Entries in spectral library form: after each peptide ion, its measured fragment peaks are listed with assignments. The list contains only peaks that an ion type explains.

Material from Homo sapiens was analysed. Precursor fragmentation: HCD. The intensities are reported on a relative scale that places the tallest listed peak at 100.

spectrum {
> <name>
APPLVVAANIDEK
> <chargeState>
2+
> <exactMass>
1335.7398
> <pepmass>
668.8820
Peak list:
129.103|10 <y(1)-H2O>
130.087|5 <y(1)-NH3>
141.103|66 <a(2)>
147.113|8 <y(1)>
169.098|51 <b(2)>
183.150|9 <internal PL-CO>
195.114|3 <internal PP>
201.124|5 <internal ID-CO>
211.145|19 <internal PL>
229.119|6 <internal ID>
258.146|9 <y(2)-H2O>
266.151|16 <b(3)>
276.156|11 <y(2)>
308.198|7 <internal PPL>
310.214|12 <internal PLV>
341.220|6 <internal VVAA>
351.241|8 <a(4)>
356.193|2 <internal VAAN>
379.234|19 <b(4)>
391.184|10 <y(3)>
407.266|13 <internal PPLV>
409.281|3 <internal PLVV>
450.307|8 <a(5)>
478.303|20 <b(5)>
504.268|2 <y(4)>
506.334|6 <internal PPLVV>
577.369|10 <b(6)>
584.833|7 <y(11)²⁺>
618.310|12 <y(5)>
633.361|70 <y(12)²⁺>
648.404|5 <b(7)>
689.348|18 <y(6)>
760.386|31 <y(7)>
859.455|53 <y(8)>
958.524|30 <y(9)>
1071.613|16 <y(10)>
1151.643|2 <y(11)-NH3>
1168.663|100 <y(11)>
}
Confidence: 99%

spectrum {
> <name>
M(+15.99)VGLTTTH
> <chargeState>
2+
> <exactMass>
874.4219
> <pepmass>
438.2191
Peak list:
110.072|22 <imm H>
143.118|2 <internal GL-CO>
156.077|72 <y(1)>
171.113|2 <internal GL>
183.114|5 <b(2)-CH4SO>
219.117|100 <a(2)>
239.115|11 <y(2)-H2O>
240.136|6 <b(3)-CH4SO>
247.112|21 <b(2)>
254.149|3 <internal GLT-H2O>
257.125|27 <y(2)>
272.161|3 <internal GLT>
304.134|14 <b(3)>
340.162|2 <y(3)-H2O>
353.220|2 <b(4)-CH4SO>
358.173|17 <y(3)>
406.221|6 <precursor-CH4SO²⁺>
441.211|3 <y(4)-H2O>
459.222|21 <y(4)>
555.315|2 <b(6)-CH4SO>
572.307|4 <y(5)>
611.318|7 <y(6)-H2O>
629.328|47 <y(6)>
656.367|3 <b(7)-CH4SO>
702.357|2 <b(7)-H2O>
728.396|5 <y(7)>
}
Confidence: 99%

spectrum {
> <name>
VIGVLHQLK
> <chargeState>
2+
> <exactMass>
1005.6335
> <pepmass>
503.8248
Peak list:
110.072|8 <imm H>
129.103|15 <y(1)-H2O>
130.086|4 <y(1)-NH3>
147.113|9 <y(1)>
185.165|100 <a(2)>
213.160|31 <b(2)>
251.150|3 <internal LH>
260.198|3 <y(2)>
270.182|19 <b(3)>
341.257|7 <a(4)>
369.250|4 <b(4)>
370.248|4 <y(3)-H2O>
371.229|2 <y(3)-NH3>
379.211|3 <internal LHQ>
388.256|4 <y(3)>
397.747|3 <y(7)²⁺>
525.316|19 <y(4)>
638.401|24 <y(5)>
737.472|3 <y(6)>
794.490|98 <y(7)>
860.541|2 <b(8)>
}
Confidence: 99%

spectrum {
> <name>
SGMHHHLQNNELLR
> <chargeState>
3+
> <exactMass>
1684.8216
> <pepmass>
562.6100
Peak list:
110.071|75 <imm H>
175.118|59 <y(1)>
275.124|44 <internal HH>
288.202|18 <y(2)>
344.141|47 <b(6)²⁺>
385.164|20 <a(4)>
400.683|29 <b(7)²⁺>
401.283|30 <y(3)>
413.157|25 <b(4)>
464.712|35 <b(8)²⁺>
470.915|29 <y(11)³⁺>
521.733|19 <b(9)²⁺>
530.328|33 <y(4)>
533.604|18 <y(13)³⁺>
550.218|38 <b(5)>
556.609|20 <precursor-H2O³⁺>
556.939|80 <precursor-NH3³⁺>
568.811|42 <y(9)²⁺>
578.756|15 <b(10)²⁺>
637.338|55 <y(10)²⁺>
643.277|19 <b(11)²⁺>
644.370|38 <y(5)>
659.280|25 <a(6)>
687.274|63 <b(6)>
705.866|23 <y(11)²⁺>
706.372|25 <y(11)²⁺ isotope>
741.386|15 <y(6)-NH3>
758.413|100 <y(6)>
800.356|23 <b(7)>
869.449|38 <y(7)-NH3>
886.469|77 <y(7)>
999.556|41 <y(8)>
1136.609|24 <y(9)>
}
Confidence: 90%

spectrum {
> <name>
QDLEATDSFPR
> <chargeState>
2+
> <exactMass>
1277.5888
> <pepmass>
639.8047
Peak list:
120.081|9 <imm F>
155.083|4 <internal AT-H2O>
158.093|3 <y(1)-NH3>
173.093|2 <internal AT>
175.120|10 <y(1)>
201.088|1 <internal EA>
201.125|4 <internal DL-CO>
215.141|3 <internal LE-CO>
216.099|3 <a(2)>
226.083|47 <b(2)-H2O>
227.068|13 <b(2)-NH3>
229.120|3 <internal DL>
243.135|16 <internal LE>
244.094|22 <b(2)>
255.146|25 <y(2)-NH3>
272.173|25 <y(2)>
314.173|4 <internal LEA>
339.168|17 <b(3)-H2O>
340.151|17 <b(3)-NH3>
357.179|14 <b(3)>
402.218|3 <y(3)-NH3>
419.242|9 <y(3)>
468.214|13 <b(4)-H2O>
469.195|8 <b(4)-NH3>
488.265|2 <y(4)-H2O>
506.275|100 <y(4)>
539.247|6 <b(5)-H2O>
604.277|3 <y(5)-NH3>
621.303|24 <y(5)>
630.799|21 <precursor-H2O²⁺>
704.339|3 <y(6)-H2O>
722.352|45 <y(6)>
755.324|9 <b(7)-H2O>
775.379|9 <y(7)-H2O>
793.388|82 <y(7)>
842.358|2 <b(8)-H2O>
904.419|14 <y(8)-H2O>
922.431|38 <y(8)>
1035.516|33 <y(9)>
1150.550|5 <y(10)>
}
Confidence: 99%